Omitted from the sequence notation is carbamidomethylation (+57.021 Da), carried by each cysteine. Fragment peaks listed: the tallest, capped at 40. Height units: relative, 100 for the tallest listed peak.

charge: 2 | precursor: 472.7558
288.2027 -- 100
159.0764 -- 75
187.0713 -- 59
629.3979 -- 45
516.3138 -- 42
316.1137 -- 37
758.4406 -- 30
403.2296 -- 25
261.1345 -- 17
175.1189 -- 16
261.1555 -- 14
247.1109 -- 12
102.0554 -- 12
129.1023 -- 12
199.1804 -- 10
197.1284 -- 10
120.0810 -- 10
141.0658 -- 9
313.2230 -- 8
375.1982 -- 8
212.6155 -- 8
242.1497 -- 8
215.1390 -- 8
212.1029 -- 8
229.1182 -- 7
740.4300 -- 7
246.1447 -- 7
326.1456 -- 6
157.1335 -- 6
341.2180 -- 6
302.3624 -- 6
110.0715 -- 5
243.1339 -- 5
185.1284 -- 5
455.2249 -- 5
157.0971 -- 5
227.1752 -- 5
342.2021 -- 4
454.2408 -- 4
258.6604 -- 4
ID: DAEIIDLR (99%)
Molecular formula: C40H69N11O15; Calculated mass: 943.4975 Da; Intensity explained: 73%
Labelled peaks: {"102.0554": "imm. E", "159.0764": "a(2)", "175.1189": "y(1)", "187.0713": "b(2)", "199.1804": "int II-CO", "215.1390": "int EI-CO", "227.1752": "int II", "229.1182": "int ID", "243.1339": "int EI", "258.6604": "y(4)^2", "288.2027": "y(2)", "316.1137": "b(3)", "342.2021": "int IID", "403.2296": "y(3)", "516.3138": "y(4)", "629.3979": "y(5)", "740.4300": "y(6)-H2O", "758.4406": "y(6)"}

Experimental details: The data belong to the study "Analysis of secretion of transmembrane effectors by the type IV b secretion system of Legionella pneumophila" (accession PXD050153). Sample: Legionella pneumophila. Digestion: trypsin. Recorded with HCD fragmentation (instrument: Q Exactive).